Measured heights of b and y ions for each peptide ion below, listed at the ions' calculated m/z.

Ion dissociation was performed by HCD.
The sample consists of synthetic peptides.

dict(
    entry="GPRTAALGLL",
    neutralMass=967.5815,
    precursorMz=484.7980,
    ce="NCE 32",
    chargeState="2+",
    masses=[132.102,245.186,362.709,483.267,554.305,667.389,724.410,837.494],
    heights=[15,7,3,1,9,16,100,26],
    label=["y_1","y_2","b_8++","b_5","b_6","b_7","b_8","b_9"]
)

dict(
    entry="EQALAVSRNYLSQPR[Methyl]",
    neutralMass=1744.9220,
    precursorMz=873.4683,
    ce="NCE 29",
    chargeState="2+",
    masses=[189.135,258.108,286.187,329.146,442.230,513.267,709.399,777.425,808.947,855.468,891.468,1245.659,1332.691,1460.749],
    heights=[12,8,27,33,10,10,8,14,100,12,27,13,11,57],
    label=["y_1","b_2","y_2","b_3","b_4","b_5","y_12++","y_6","y_14++","b_8","y_7","b_11","b_12","b_13"]
)

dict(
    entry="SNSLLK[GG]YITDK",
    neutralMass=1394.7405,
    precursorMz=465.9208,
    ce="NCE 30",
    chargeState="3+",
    masses=[147.113,202.082,238.639,262.140,289.114,363.187,402.198,441.240,476.271,497.782,515.282,517.287,597.840,639.335,757.420,881.473,994.557],
    heights=[32,45,5,37,16,97,9,24,62,25,10,62,6,100,6,27,19],
    label=["y_1","b_2","y_4++","y_2","b_3","y_3","b_4","y_6++","y_4","y_7++","b_5","b_8++","y_9++","y_5","b_6","y_6","y_7"]
)

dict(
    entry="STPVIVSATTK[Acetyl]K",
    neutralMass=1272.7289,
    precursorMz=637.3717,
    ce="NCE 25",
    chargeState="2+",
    masses=[147.113,189.087,385.208,418.266,498.292,519.314,543.332,590.351,593.856,597.361,677.383,776.451,889.535,988.604,1085.656],
    heights=[2,4,5,1,4,3,100,4,1,2,14,18,17,3,10],
    label=["y_1","b_2","b_4","y_3","b_5","y_4","y_10++","y_5","y_11++","b_6","y_6","y_7","y_8","y_9","y_10"]
)

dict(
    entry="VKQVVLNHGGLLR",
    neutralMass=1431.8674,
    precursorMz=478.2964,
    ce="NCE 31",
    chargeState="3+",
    masses=[175.119,228.171,288.203,326.698,356.229,383.720,401.287,440.262,455.298,458.309,459.780,488.290,489.796,515.330,539.330,554.366,603.359,652.389,667.407,766.432,781.493,879.516,978.584,1077.653],
    heights=[30,68,7,63,42,39,4,68,11,25,4,2,79,100,81,5,82,37,21,39,4,33,32,4],
    label=["y_1","b_2","y_2","y_6++","b_3","y_7++","y_3","y_8++","b_4","y_4","b_8++","b_9++","y_9++","y_5","y_10++","b_5","y_11++","y_6","y_12++","y_7","b_7","y_8","y_9","y_10"]
)

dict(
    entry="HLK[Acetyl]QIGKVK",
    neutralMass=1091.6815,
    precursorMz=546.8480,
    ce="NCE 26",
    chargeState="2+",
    masses=[147.113,246.181,251.150,421.256,431.298,473.795,478.319,544.382,549.314,662.398,672.440,719.420,842.546,847.515,955.630],
    heights=[76,32,75,15,17,100,28,11,18,27,16,38,87,45,37],
    label=["y_1","y_2","b_2","b_3","y_4","b_8++","y_8++","y_5","b_4","b_5","y_6","b_6","y_7","b_7","y_8"]
)

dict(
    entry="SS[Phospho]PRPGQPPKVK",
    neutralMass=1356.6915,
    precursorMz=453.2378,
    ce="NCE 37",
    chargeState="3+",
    masses=[147.113,246.181,255.038,284.694,374.276,425.761,471.329,503.811,508.192,552.338,568.382,790.324,850.515],
    heights=[35,32,11,20,12,2,68,3,2,20,100,3,7],
    label=["y_1","y_2","b_2","y_5++","y_3","y_8++","y_4","y_9++","b_4","y_10++","y_5","b_7","y_8"]
)

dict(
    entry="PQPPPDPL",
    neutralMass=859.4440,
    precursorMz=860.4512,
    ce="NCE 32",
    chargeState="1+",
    masses=[226.119,229.155,323.171,344.182,420.224,441.234,538.287,632.304,635.340],
    heights=[6,12,1,2,2,6,46,1,100],
    label=["b_2","y_2","b_3","y_3","b_4","y_4","y_5","b_6","y_6"]
)

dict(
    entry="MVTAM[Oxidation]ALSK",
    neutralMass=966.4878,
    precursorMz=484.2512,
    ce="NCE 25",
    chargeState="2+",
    masses=[147.113,231.116,234.145,332.164,369.197,418.266,418.731,565.301,636.339,737.386,836.455],
    heights=[2,30,4,4,6,2,2,5,11,100,14],
    label=["y_1","b_2","y_2","b_3","y_7++","y_4","y_8++","y_5","y_6","y_7","y_8"]
)

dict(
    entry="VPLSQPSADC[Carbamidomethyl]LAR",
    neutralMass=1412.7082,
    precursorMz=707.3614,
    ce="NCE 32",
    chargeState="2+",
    masses=[175.119,197.128,246.156,310.213,397.245,445.213,509.243,519.271,525.303,634.298,657.827,705.335,792.367,889.420,1017.478,1104.510,1217.594,1314.647],
    heights=[19,24,2,8,7,7,2,13,8,5,21,3,7,100,10,35,15,3],
    label=["y_1","b_2","y_2","b_3","b_4","y_8++","y_9++","y_4","b_5","y_5","y_12++","y_6","y_7","y_8","y_9","y_10","y_11","y_12"]
)

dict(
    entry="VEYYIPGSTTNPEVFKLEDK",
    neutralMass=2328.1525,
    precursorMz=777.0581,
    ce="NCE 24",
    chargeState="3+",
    masses=[229.118,392.182,504.266,555.245,609.822,660.346,668.329,782.896,822.403,831.423,887.965,969.496,969.996,1051.028,1115.549,1218.636,1319.684,1420.732,1661.838],
    heights=[13,7,2,7,8,2,7,2,5,100,18,6,2,13,1,12,2,1,3],
    label=["b_2","b_3","y_4","b_4","y_10++","y_11++","b_5","y_14++","b_7","y_15++","y_16++","y_17++","b_17++","y_18++","y_19++","y_10","y_11","y_12","y_15"]
)

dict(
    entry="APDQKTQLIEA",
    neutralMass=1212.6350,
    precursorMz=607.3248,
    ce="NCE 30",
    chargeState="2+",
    masses=[169.097,219.098,284.124,332.182,385.196,412.183,441.738,498.280,540.278,562.801,571.806,641.325,769.384,802.467,882.468,930.525,995.552,1045.552],
    heights=[16,41,16,14,10,14,67,33,22,40,43,7,29,7,100,5,74,16],
    label=["b_2","y_2","b_3","y_3","b_7++","b_4","b_8++","b_9++","b_5","b_10++","y_10++","b_6","b_7","y_7","b_8","y_8","b_9","y_9"]
)

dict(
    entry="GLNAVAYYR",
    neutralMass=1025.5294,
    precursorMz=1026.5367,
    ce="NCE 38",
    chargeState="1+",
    masses=[171.113,175.119,285.156,338.182,356.193,455.261,501.246,526.298,572.283,671.351,689.362,742.388,856.431],
    heights=[22,39,100,14,80,12,9,8,12,5,3,6,2],
    label=["b_2","y_1","b_3","y_2","b_4","b_5","y_3","b_6","y_4","y_5","b_7","y_6","y_7"]
)